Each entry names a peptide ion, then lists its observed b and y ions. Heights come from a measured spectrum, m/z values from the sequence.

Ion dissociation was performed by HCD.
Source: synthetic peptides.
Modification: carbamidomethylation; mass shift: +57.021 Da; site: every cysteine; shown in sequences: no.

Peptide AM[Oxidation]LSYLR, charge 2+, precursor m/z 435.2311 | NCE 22
175.119=4 y1+
219.080=45 b2+
288.203=3 y2+
332.164=8 b3+
399.713=19 y6++
419.196=2 b4+
451.266=8 y3+
538.298=42 y4+
651.382=100 y5+
798.418=2 y6+

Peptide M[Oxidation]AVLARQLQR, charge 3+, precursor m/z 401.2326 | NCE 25
175.119=10 y1+
219.080=11 b2+
303.178=4 y2+
318.148=8 b3+
350.714=6 y5++
386.233=42 y6++
416.262=3 y3+
442.775=100 y7++
492.309=96 y8++
527.828=58 y9++
544.320=2 y4+

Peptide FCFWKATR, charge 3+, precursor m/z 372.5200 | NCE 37
175.119=55 y1+
276.167=23 y2+
308.106=29 b2+
331.193=7 y5++
347.204=94 y3+
404.727=4 y6++
475.299=100 y4+
484.742=1 y7++
661.378=71 y5+
808.446=11 y6+

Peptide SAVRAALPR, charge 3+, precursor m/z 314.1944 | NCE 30
136.589=2 y2++
159.076=9 b2+
175.119=24 y1+
272.172=30 y2+
342.219=7 y6++
385.256=7 y3+
391.753=100 y7++
414.246=4 b4+
427.272=68 y8++
456.293=7 y4+
485.283=4 b5+
527.330=26 y5+
556.320=10 b6+

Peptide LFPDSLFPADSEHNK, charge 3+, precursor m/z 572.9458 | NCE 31
147.113=4 y1+
261.160=24 b2+
307.648=3 y5++
365.162=2 y6++
398.215=12 y3+
449.207=31 y8++
522.741=11 y9++
527.257=3 y4+
560.271=31 b5+
614.289=16 y5+
622.799=4 y11++
673.356=2 b6+
680.312=4 y12++
728.841=17 y13++
729.316=28 y6+
800.353=14 y7+
802.373=1 y14++
897.406=100 y8+
1044.474=23 y9+
1157.559=3 y10+
1244.591=5 y11+
1359.618=2 y12+

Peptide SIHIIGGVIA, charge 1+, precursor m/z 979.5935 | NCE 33
203.139=1 y2+
338.182=100 b3+
451.266=52 b4+
564.350=11 b5+
621.372=4 b6+
678.393=11 b7+
777.462=10 b8+
779.477=3 y8+
890.546=2 b9+

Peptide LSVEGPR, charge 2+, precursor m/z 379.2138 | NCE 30
175.119=5 y1+
201.123=20 b2+
272.172=3 y2+
279.156=1 y5++
329.193=53 y3+
458.236=48 y4+
557.304=65 y5+
644.336=100 y6+